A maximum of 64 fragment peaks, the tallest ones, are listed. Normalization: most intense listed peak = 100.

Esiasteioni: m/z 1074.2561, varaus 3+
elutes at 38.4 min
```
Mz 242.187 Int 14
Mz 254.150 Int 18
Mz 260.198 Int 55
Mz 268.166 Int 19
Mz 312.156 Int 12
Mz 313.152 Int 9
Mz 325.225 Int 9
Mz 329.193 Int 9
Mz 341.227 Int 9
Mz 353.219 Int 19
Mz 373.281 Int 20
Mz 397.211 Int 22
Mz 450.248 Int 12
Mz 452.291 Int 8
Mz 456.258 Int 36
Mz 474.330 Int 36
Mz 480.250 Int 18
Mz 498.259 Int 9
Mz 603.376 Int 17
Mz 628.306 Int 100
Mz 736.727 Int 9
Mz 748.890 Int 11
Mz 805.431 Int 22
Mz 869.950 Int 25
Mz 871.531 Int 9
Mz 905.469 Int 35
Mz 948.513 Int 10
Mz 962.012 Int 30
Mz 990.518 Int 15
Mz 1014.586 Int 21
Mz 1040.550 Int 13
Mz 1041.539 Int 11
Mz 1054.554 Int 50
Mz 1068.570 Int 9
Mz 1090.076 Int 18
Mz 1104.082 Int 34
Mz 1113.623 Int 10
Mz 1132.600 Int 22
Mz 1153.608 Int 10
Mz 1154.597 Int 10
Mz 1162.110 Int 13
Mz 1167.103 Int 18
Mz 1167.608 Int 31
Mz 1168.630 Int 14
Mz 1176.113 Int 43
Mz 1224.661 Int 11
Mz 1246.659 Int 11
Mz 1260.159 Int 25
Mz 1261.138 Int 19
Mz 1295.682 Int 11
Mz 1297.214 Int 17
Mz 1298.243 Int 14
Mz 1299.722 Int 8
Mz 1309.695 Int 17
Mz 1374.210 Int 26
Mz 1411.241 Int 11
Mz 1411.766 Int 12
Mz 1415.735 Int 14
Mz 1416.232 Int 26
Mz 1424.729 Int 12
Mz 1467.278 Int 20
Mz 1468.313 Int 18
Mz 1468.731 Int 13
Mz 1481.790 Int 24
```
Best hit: ALRDGDWQVREVAIEALGQVGSPAVETLLK [0.99]
Share of listed intensity explained: 68%; Protein: HEAT repeat domain-containing protein (NITMOv2_1179, A0A0K2G9J4); Location: 94-123; Species: Nitrospira moscoviensis; Precursor neutral mass: 3219.746 Da
Fragment annotation: 242.187 [y2-H2O], 260.198 [y2], 268.166 [int(PAV)], 313.152 [int(GSPA)], 341.227 [b3], 373.281 [y3], 397.211 [int(PAVE)], 456.258 [b4], 474.330 [y4], 498.259 [int(PAVET)], 603.376 [y5], 628.306 [b6], 748.890 [b13(2+)], 805.431 [b14(2+)], 869.950 [b15(2+)], 905.469 [b16(2+)], 962.012 [b17(2+)], 990.518 [b18(2+)], 1014.586 [y10], 1054.554 [b19(2+)], 1068.570 [parent-NH3(3+)], 1104.082 [b20(2+)], 1132.600 [b21(2+)], 1167.103 [b22-H2O(2+)], 1167.608 [b22-NH3(2+)], 1176.113 [b22(2+)], 1260.159 [b24(2+)], 1297.214 [y24(2+)], 1309.695 [b25(2+)], 1374.210 [b26(2+)], 1415.735 [b27-H2O(2+)], 1416.232 [b27-NH3(2+)], 1424.729 [b27(2+)]

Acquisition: The material is from Nitrospira moscoviensis. Recorded for this sample: strain: M-1; genome: NZ_CP011801.1; material: cells; medium: NOB mineral salts medium with nitrite; setting: membrane bioreactor, steady state; extract: membrane protein fraction (DDM solubilised). The proteins had been digested by trypsin. The instrument was Q Exactive.